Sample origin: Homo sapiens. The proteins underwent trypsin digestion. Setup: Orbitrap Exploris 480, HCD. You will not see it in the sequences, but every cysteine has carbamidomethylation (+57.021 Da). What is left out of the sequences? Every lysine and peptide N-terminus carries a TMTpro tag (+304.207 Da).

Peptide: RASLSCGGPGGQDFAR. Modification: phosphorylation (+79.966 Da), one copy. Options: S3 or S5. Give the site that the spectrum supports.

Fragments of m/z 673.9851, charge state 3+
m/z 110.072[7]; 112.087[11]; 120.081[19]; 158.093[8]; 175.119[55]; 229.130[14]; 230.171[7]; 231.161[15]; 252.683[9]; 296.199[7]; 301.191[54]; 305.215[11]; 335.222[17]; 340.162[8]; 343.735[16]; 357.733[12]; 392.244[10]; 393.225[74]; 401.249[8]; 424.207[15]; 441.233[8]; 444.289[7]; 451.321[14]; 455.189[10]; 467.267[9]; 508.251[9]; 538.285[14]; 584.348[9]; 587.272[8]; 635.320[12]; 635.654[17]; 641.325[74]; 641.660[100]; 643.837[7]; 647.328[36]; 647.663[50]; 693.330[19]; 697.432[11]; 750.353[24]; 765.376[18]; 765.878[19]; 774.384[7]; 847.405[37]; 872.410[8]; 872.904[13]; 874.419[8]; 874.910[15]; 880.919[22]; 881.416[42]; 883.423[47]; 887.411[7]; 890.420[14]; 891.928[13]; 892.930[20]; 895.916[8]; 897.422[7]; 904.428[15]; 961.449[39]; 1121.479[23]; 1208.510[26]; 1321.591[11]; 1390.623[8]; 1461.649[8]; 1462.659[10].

S3, not S5, is consistent with y12 at 1208.510 and y13 at 1321.591. S3 carries the modification: RAS(ph)LSCGGPGGQDFAR.

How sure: almost certain, 99%
Ions assigned: 112.087 Imm-R-NH3; 120.081 Imm-F; 158.093 y1-NH3; 175.119 y1; 229.130 y2-NH3; 231.161 b1²⁺; 301.191 b3-H3PO4²⁺; 305.215 whole tag; 340.162 internal PGGQ; 357.733 b4-H3PO4²⁺; 393.225 y3; 401.249 b5-H3PO4²⁺; 424.207 y8²⁺; 441.233 b5-H2O²⁺; 455.189 internal PGGQD; 508.251 y4; 538.285 b8-H3PO4²⁺; 587.272 b8²⁺; 641.325 prec-H3PO4³⁺; 641.660 prec-H3PO4³⁺ iso1; 643.837 b11-H3PO4²⁺; 693.330 y6; 750.353 y7; 765.376 b13-H3PO4²⁺; 765.878 b13-H3PO4²⁺ iso1; 847.405 y8; 904.428 y9; 961.449 y10; 1121.479 y11; 1208.510 y12; 1321.591 y13; 1390.623 y14-H3PO4; 1461.649 y15-H3PO4; 1462.659 y15-H3PO4 iso1